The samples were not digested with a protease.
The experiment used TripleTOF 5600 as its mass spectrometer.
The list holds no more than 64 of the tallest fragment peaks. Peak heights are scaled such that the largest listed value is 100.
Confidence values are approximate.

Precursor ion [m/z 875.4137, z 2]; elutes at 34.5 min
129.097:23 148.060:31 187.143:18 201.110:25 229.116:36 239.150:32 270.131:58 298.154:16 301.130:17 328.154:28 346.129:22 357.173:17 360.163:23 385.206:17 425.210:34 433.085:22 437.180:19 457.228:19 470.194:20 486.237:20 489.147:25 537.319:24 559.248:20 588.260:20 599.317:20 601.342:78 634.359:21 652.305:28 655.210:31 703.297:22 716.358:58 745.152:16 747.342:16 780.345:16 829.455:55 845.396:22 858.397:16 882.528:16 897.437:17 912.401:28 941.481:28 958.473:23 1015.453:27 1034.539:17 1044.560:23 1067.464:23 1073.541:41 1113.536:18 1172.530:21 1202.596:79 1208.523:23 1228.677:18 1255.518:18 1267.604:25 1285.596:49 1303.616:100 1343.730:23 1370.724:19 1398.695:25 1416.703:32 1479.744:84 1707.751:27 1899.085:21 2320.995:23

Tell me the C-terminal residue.
Glutamate, written E.

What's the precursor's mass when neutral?
The neutral mass is 1748.813 Da, from (m/z − 1.00728) × 2.

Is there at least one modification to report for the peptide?
No, nothing to report.

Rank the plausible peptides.
KMDLIDLEDETIDAE
Certainty: 99%
Alternative assignments: none

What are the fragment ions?
y1 148.06
internal-DET 346.13
b3-H2O 357.17
internal-MDL 360.16
internal-DLID 457.23
b5 601.34
b11²⁺ 652.31
b6 716.36
b7 829.46
b8-NH3 941.48
b8 958.47
b9 1073.54
b10 1202.60
b11-H2O 1285.60
b11 1303.62
b12-H2O 1398.70
b12 1416.70

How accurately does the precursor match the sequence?
The calculated value is m/z 875.4086, and the resulting error is +5.8 ppm.

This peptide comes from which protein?
Transitional endoplasmic reticulum ATPase (VCP, P55072), residues 426 to 440.

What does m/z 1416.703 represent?
Peak m/z 1416.703 -> b12: the first 12 residues (KMDLIDLEDETI), charge 1+.

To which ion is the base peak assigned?
m/z 1303.616 is assigned as b11, that is, the first 11 residues (KMDLIDLEDET), charge 1+.